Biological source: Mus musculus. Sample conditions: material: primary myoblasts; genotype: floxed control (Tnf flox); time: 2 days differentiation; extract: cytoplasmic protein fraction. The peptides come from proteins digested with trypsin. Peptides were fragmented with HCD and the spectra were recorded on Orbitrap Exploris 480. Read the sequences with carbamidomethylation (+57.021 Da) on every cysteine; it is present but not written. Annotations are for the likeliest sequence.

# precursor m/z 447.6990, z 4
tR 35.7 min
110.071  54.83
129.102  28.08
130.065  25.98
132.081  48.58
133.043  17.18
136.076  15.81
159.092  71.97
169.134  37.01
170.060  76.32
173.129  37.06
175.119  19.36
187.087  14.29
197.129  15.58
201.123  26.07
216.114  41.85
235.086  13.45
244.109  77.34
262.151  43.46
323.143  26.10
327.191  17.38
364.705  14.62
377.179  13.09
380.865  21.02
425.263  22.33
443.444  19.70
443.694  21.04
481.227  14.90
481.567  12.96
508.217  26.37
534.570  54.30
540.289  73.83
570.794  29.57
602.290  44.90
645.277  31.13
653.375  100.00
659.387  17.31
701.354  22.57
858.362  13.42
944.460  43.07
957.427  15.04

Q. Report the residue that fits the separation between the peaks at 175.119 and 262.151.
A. The gap is 87.032, which matches serine (S), residue mass 87.032.

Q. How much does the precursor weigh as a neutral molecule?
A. 1786.767 Da, which is the difference m/z − 1.00728 multiplied by 4.

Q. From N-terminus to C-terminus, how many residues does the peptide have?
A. It contains 13 residues.

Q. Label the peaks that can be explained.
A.
imm. H: 110.071
imm. C(cam): 133.043
imm. W: 159.092
y1+: 175.119
y2+: 262.151
y5++: 323.143
y3+: 377.179
parent-NH3++++: 443.444
parent-NH3++++ 13C: 443.694
y11+++: 481.227
y4+: 508.217
y12+++: 534.570
y5+: 645.277
b6+: 858.362

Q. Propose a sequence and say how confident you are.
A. {"WCERPEWVHMDSR": "confident"}